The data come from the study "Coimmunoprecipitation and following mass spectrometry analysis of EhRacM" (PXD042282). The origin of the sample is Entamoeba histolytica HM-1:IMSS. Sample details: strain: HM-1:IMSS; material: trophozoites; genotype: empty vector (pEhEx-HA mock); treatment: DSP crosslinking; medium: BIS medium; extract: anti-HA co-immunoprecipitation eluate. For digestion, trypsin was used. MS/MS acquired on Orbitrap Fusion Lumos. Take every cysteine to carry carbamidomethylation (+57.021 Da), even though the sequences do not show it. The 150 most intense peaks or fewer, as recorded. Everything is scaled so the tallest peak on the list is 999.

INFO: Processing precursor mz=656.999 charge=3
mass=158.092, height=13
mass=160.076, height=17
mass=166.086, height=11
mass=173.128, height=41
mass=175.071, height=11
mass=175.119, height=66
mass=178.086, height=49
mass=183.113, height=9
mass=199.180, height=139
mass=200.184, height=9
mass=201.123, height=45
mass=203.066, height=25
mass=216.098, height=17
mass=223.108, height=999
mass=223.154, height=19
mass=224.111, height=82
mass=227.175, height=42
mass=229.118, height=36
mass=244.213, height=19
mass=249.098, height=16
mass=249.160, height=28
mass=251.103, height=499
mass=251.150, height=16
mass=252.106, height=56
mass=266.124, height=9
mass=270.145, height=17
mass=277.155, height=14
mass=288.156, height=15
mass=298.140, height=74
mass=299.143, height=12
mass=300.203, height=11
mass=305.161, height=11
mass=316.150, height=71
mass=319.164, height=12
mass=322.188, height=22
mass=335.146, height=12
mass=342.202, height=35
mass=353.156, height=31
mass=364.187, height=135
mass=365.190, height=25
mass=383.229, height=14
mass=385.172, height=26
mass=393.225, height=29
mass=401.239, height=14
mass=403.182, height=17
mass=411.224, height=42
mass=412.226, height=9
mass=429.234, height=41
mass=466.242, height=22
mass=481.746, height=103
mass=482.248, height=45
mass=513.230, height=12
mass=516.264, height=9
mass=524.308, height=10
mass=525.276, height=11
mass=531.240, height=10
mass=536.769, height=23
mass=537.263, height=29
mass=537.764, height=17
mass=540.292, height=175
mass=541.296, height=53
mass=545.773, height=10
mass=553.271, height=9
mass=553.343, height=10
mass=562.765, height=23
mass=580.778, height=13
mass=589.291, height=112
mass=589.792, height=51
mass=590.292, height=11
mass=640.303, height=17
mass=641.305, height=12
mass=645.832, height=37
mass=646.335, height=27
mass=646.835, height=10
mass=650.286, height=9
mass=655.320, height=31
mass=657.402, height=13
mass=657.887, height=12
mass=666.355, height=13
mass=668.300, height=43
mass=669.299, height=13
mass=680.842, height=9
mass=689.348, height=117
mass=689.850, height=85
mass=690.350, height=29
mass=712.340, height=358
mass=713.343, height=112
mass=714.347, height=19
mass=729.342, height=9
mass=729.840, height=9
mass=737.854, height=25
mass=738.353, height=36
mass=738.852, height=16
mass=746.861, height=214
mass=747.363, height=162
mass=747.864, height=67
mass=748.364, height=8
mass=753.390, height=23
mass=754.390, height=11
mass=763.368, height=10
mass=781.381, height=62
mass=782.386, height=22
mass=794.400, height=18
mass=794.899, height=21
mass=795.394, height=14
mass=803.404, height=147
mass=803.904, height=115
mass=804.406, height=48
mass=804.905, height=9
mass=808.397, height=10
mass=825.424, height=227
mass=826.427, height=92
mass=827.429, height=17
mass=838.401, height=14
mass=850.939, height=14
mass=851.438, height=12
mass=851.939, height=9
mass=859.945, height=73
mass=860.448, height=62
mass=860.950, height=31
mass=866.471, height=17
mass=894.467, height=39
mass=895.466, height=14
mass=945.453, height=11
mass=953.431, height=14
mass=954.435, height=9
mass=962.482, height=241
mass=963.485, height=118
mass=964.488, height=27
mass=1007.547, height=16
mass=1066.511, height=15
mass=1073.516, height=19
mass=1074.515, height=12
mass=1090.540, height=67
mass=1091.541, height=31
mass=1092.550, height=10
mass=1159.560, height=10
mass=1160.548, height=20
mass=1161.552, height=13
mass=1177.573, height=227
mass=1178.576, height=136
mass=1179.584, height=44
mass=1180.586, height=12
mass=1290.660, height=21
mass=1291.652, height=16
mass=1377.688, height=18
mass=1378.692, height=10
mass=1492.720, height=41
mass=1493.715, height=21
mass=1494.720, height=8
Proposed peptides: {"SYLIDSISQHIGDFAFR": "99%"}
PTMs: none; Chemical formula: C90H133N23O27; Share of listed intensity explained: 90%; Bond coverage: 15 of 16; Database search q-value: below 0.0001
Annotated peaks:
223.11 a2
251.10 b2
712.34 y6
962.48 y8
1177.57 y10
825.42 y7
746.86 y13++
540.29 y4
747.36 y13++ iso1
803.40 y14++
199.18 internal LI-CO
1178.58 y10 iso1
364.19 b3
963.49 y8 iso1
689.35 y12++
803.90 y14++ iso1
589.29 y10++
713.34 y6 iso1
481.75 y8++
826.43 y7 iso1
689.85 y12++ iso1
224.11 a2 iso1
298.14 internal IDS-H2O
859.95 y15++
316.15 internal IDS
747.86 y13++ iso2
1090.54 y9
175.12 y1
860.45 y15++ iso1
252.11 b2 iso1
541.30 y4 iso1
589.79 y10++ iso1
804.41 y14++ iso2
482.25 y8++ iso1
201.12 internal SI
1179.58 y10 iso2
227.18 internal LI
173.13 internal SI-CO
1492.72 y13
429.23 internal LIDS
645.83 y11++
229.12 internal ID
738.35 y13-NH3++
342.20 internal LID
1091.54 y9 iso1
655.32 y5
353.16 internal SQH
860.95 y15++ iso2
690.35 y12++ iso2
393.23 y3
537.26 y9-NH3++
249.16 internal YL-CO
964.49 y8 iso2
646.34 y11++ iso1
203.07 internal DS
365.19 b3 iso1
737.85 y13-H2O++
536.77 y9-H2O++
322.19 y2
466.24 internal ISQH
1290.66 y11
1493.72 y13 iso1
794.90 y14-H2O++ iso1
1160.55 y10-NH3
1073.52 y9-NH3
223.15 internal HI-CO
714.35 y6 iso2
1377.69 y12
794.40 y14-H2O++
403.18 internal DSIS
827.43 y7 iso2
537.76 y9-NH3++ iso1
270.15 internal SIS-H2O
216.10 internal SQ
1291.65 y11 iso1
251.15 internal HI
738.85 y13-NH3++ iso1
288.16 internal SIS
277.16 internal YL
850.94 y15-H2O++
795.39 y14-H2O++ iso2
580.78 y10-NH3++
1161.55 y10-NH3 iso1
158.09 y1-NH3
335.15 internal SQH-H2O
1180.59 y10 iso3
1074.52 y9-NH3 iso1
299.14 internal IDS-H2O iso1
851.44 y15-H2O++ iso1
945.45 y8-NH3
590.29 y10++ iso2
175.07 internal DS-CO
305.16 y2-NH3
1092.55 y9 iso2
545.77 y9++
1159.56 y10-H2O
646.84 y11++ iso2
808.40 y7-NH3
1378.69 y12 iso1
804.91 y14++ iso3
200.18 internal LI-CO iso1
851.94 y15-H2O++ iso2
183.11 internal SI-H2O
266.12 internal QH
748.36 y13++ iso3
1494.72 y13 iso2